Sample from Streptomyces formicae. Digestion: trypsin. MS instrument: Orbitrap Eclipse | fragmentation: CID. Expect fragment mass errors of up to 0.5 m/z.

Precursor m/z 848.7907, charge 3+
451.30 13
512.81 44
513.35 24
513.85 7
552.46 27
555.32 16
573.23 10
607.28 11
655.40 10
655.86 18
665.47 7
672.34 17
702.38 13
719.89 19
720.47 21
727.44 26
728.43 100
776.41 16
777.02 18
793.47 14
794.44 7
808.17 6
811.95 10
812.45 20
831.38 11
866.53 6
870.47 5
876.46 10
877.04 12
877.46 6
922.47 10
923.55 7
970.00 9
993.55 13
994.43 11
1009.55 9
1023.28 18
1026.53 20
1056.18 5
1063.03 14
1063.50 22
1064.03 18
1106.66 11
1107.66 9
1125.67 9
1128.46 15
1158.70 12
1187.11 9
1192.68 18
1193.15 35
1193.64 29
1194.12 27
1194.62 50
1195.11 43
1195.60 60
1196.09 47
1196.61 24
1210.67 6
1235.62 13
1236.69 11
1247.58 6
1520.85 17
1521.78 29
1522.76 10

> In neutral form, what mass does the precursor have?
First m/z − 1.00728, then × 3: 2543.350 Da.

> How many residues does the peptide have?
Its length is 17 residues.

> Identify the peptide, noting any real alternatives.
(+304.21)-DGK(+304.21)DWVELAEGETALFR (confident)

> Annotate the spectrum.
512.81 (b(4)^2) | 607.28 (y(5)) | 655.40 (b(6)^2) | 719.89 (b(7)^2) | 776.41 (b(8)^2 or y(7)-NH3) | 793.47 (y(7)) | 794.44 (y(7) iso1) | 812.45 (b(9)^2) | 876.46 (b(10)^2) | 922.47 (y(8)) | 923.55 (y(8) iso1) | 970.00 (b(12)^2) | 993.55 (y(9)) | 1063.50 (y(16)^2) | 1106.66 (y(10)) | 1107.66 (y(10) iso1) | 1192.68 (b(5)-H2O) | 1193.64 (b(5)-NH3) | 1210.67 (b(5)) | 1235.62 (y(11)) | 1236.69 (y(11) iso1) | 1520.85 (y(13))

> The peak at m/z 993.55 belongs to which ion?
The signal at m/z 993.55 corresponds to y(9), namely the last 9 residues (AEGETALFR), charge 1+.

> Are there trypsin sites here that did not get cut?
Missed cleavages: 1; C-terminal to K3.

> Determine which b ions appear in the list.
b4, b5, b6, b7, b9, b10 and b12.

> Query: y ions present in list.
y5, y7, y8, y9, y10, y11, y13 and y16.